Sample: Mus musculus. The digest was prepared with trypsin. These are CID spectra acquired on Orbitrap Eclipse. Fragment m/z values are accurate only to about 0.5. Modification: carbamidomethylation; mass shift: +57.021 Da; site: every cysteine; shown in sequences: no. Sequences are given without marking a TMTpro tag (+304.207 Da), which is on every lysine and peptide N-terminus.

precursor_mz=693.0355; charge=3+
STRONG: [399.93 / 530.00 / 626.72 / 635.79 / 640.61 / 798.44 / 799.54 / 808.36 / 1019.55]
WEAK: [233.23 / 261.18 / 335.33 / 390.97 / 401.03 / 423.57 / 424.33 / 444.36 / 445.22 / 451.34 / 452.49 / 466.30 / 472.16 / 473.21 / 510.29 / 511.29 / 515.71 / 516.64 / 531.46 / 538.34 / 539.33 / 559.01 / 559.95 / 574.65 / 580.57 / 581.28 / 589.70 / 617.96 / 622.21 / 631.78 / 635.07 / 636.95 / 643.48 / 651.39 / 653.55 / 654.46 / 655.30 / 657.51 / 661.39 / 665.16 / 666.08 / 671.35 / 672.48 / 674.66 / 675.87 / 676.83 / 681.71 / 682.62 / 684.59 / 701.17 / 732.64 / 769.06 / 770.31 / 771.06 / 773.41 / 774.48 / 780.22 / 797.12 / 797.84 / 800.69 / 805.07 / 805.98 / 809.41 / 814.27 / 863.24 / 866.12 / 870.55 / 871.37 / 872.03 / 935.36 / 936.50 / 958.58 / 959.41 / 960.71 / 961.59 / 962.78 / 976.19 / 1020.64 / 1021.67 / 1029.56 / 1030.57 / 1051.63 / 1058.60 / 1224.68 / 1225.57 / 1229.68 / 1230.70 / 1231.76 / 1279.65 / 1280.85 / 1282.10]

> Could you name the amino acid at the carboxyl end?
It is lysine (K).

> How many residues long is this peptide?
12 residues long.

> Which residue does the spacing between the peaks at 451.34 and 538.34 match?
The interval measures 87.00 and matches serine (S), residue mass 87.03.

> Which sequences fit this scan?
#1 ESTWPNPYPYSK	near certain

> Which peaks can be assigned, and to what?
y4++	399.93
y1+	451.34
y1+ isotope	452.49
b6++	510.29
y6++	530.00
y2+	538.34
y2+ isotope	539.33
b7++	559.01
y8++	635.79
b8++	640.61
y4+	798.44
y4+ isotope	799.54
b4+	808.36
b4+ isotope	809.41
y5+	961.59
y5+ isotope	962.78
b6+	1019.55
b6+ isotope	1020.64
y6+	1058.60
b8+	1279.65